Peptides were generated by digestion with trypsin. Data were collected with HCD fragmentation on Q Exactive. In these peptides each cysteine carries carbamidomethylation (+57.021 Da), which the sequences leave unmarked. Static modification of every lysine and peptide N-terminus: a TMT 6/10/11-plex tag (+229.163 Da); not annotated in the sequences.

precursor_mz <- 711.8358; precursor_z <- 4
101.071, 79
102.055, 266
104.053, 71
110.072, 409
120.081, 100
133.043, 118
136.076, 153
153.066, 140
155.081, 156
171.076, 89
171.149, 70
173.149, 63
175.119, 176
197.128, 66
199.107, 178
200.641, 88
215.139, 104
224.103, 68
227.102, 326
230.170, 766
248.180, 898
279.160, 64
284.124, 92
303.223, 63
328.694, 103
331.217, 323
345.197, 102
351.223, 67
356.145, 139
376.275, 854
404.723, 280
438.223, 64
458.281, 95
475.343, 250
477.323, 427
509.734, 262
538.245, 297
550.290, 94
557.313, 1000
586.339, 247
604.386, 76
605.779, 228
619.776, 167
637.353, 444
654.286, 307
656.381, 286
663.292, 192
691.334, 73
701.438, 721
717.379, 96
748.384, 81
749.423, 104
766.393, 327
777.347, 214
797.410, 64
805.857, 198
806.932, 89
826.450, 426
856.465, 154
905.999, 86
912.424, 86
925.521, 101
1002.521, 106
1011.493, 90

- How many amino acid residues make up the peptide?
  A total of 21 residues.

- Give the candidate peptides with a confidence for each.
  ATFGCHDGYSLDGPEEIECTK - 0.99

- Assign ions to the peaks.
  {"376.275": "y1 +K", "477.323": "y2 +T", "637.353": "y3 +C", "766.393": "y4 +E", "509.734": "b7 2+", "538.245": "b8 2+ +G", "619.776": "b9 2+ +Y", "663.292": "b10 2+ +S", "777.347": "b12 2+ +LD", "805.857": "b13 2+ +G", "748.384": "y4-H2O", "654.286": "b10-H2O 2+", "284.124": "int GPE", "356.145": "int PEE", "102.055": "imm(E)", "110.072": "imm(H)", "120.081": "imm(F)", "133.043": "imm(C(cam))", "136.076": "imm(Y)", "230.170": "whole tag"}

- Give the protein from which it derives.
  Beta-2-glycoprotein 1 (APOH, P02749), residues 230 to 250.